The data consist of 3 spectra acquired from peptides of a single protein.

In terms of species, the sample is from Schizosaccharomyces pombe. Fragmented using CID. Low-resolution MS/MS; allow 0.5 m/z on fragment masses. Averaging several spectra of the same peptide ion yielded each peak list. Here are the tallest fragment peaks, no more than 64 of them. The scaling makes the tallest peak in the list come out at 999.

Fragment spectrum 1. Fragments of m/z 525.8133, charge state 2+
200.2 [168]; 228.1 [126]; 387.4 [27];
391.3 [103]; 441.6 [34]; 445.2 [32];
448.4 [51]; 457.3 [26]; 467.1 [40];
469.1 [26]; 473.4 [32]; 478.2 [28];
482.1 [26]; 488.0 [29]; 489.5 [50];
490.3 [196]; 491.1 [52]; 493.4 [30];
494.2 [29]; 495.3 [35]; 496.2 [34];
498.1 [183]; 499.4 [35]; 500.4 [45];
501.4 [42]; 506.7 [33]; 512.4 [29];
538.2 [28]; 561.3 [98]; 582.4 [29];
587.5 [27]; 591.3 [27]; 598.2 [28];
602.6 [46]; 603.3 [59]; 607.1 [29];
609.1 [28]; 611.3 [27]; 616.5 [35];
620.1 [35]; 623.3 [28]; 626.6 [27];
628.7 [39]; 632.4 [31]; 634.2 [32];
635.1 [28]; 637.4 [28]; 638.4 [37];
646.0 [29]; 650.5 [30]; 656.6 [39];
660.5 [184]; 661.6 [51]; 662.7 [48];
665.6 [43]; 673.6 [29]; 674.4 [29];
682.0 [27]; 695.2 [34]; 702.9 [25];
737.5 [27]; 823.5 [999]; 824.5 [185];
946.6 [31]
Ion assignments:
- 200.2: a(2)
- 228.1: b(2)
- 391.3: b(3)
- 448.4: y(4)
- 490.3: b(4)
- 491.1: b(4) M+1
- 561.3: y(5)
- 603.3: b(5)
- 660.5: y(6)
- 661.6: y(6) M+1
- 823.5: y(7)
- 824.5: y(7) M+1
Proposed peptide: NIYVISTLK
ID confidence: secure

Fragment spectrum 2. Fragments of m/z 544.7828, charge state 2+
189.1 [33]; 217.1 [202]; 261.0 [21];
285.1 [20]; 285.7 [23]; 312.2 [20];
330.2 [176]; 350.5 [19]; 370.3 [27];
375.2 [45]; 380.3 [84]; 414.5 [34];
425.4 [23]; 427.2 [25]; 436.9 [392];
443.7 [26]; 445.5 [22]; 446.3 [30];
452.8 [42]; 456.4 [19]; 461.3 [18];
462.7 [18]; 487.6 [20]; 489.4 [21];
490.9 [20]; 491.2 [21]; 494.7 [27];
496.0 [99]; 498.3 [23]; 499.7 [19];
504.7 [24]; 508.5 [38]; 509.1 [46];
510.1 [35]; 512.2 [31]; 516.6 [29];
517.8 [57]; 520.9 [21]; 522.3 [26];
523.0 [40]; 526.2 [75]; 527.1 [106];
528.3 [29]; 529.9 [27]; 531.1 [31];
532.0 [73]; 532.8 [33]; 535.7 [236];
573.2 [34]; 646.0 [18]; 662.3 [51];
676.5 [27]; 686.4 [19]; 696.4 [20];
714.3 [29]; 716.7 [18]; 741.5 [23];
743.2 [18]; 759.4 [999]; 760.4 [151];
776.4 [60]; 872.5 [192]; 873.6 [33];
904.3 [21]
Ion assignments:
- 189.1: a(2)
- 217.1: b(2)
- 312.2: b(3)-H2O
- 330.2: b(3)
- 375.2: y(3)
- 380.3: y(7)(2+)
- 427.2: b(4)
- 436.9: y(8)(2+)
- 446.3: y(4)
- 535.7: precursor-H2O(2+)
- 662.3: y(6)
- 714.3: b(7)
- 759.4: y(7)
- 760.4: y(7) M+1
- 872.5: y(8)
- 873.6: y(8) M+1
Proposed peptide: SELPDTASLR
ID confidence: secure

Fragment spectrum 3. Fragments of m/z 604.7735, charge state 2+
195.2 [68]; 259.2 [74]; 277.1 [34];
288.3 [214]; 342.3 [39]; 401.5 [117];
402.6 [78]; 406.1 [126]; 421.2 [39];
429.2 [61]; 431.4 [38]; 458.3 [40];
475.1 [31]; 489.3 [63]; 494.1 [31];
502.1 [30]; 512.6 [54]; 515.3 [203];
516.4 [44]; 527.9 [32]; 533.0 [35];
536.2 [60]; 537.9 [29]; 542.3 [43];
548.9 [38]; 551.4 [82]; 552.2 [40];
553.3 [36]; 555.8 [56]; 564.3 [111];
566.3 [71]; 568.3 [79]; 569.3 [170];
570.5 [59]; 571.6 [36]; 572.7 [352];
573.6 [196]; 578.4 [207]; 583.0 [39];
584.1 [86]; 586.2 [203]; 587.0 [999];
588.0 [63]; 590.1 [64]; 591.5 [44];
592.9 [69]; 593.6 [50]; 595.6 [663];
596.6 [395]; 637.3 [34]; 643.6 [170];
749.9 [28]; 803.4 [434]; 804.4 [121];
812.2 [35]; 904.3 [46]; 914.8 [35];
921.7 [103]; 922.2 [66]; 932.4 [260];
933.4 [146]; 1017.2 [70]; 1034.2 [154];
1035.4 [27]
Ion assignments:
- 259.2: b(2)-H2O
- 277.1: b(2)
- 288.3: y(2)
- 401.5: y(3)
- 406.1: b(3)
- 515.3: y(4)
- 516.4: y(4) M+1
- 566.3: b(4)
- 595.6: precursor-H2O(2+)
- 643.6: y(5)
- 803.4: y(6)
- 804.4: y(6) M+1
- 904.3: b(7)-NH3
- 932.4: y(7)
- 933.4: y(7) M+1
- 1034.2: b(8)
Proposed peptide: M[Oxidation]EEC[Carbamidomethyl]QNLIR
ID confidence: secure

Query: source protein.
Putative ATP-dependent RNA helicase C550.03c (SPCC550.03c, O59801).

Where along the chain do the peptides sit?
NIYVISTLK (444-452), SELPDTASLR (705-714), MEECQNLIR (1194-1202).

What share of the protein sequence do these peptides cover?
Covered residues: 28/1213 (2%).